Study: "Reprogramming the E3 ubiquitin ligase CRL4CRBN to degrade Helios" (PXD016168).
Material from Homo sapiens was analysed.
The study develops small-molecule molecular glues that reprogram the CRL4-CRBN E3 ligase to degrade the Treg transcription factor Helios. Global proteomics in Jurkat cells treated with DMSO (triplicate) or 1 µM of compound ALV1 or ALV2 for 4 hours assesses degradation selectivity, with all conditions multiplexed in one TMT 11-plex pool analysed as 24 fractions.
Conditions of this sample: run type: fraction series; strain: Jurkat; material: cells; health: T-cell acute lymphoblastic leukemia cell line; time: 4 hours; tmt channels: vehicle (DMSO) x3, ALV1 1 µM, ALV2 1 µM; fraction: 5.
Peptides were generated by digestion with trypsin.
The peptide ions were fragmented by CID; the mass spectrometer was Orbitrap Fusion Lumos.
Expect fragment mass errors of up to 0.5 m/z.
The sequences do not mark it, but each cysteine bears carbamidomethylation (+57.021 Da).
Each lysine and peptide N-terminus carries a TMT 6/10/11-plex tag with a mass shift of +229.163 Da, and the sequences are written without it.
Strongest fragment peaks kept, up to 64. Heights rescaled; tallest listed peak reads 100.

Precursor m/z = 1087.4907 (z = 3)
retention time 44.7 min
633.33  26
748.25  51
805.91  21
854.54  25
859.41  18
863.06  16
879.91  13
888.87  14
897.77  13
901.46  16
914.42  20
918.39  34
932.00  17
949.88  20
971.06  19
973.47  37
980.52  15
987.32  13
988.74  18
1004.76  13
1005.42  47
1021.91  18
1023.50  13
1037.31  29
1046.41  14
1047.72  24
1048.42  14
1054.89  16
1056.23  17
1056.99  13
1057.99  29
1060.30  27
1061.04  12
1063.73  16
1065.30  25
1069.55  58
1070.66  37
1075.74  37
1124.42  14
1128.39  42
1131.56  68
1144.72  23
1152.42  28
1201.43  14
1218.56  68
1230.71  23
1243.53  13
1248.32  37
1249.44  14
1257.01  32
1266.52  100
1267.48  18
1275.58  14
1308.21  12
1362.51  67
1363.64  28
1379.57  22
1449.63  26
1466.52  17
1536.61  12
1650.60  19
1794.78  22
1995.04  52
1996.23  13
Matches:
1) LEQQMNSASGSSSNGSSINM[+15.9949]SGIDNGEGTR (99%)
Chemical formula: C123[13C]4H211N40[15N]O55S2; Theoretical neutral mass: 3259.4520 Da; Intensity explained: 62%; Backbone bonds with an ion: 18 of 29; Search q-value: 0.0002; Protein match: Golgin subfamily A member 5 (GOLGA5, Q8TBA6); Position in protein: 622-651; Species: Homo sapiens; Precursor neutral mass: 3259.450 Da; Residues the ladder does not order: L1-M5, S7-A8, G22-I23, N25-R30
Labelled peaks:
m/z 633.33: y6+
m/z 748.25: y7+
m/z 918.39: y9+
m/z 1005.42: y10+
m/z 1152.42: y11+
m/z 1266.52: y12+
m/z 1379.57: y13+
m/z 1466.52: y14+
m/z 805.91: y16++
m/z 863.06: y17++
m/z 949.88: y19++
m/z 1021.91: y21++
m/z 1065.30: y22++
m/z 1144.72: y24++
m/z 1201.43: y25++
m/z 859.41: b5+
m/z 973.47: b6+
m/z 1131.56: b8+
m/z 1218.56: b9+
m/z 1275.58: b10+
m/z 1449.63: b12+
m/z 1650.60: b14+
m/z 854.54: b15++
m/z 1794.78: b16+
m/z 1995.04: b18+
m/z 1054.89: b19++
m/z 1128.39: b20++
m/z 1257.01: b23++
m/z 901.46: y9-NH3+
m/z 987.32: y10-H2O+
m/z 888.87: b16-H2O++
m/z 1248.32: b23-H2O++
m/z 1536.61: b13+ or y15-NH3+
m/z 1267.48: y12+ iso1
m/z 1996.23: b18+ iso1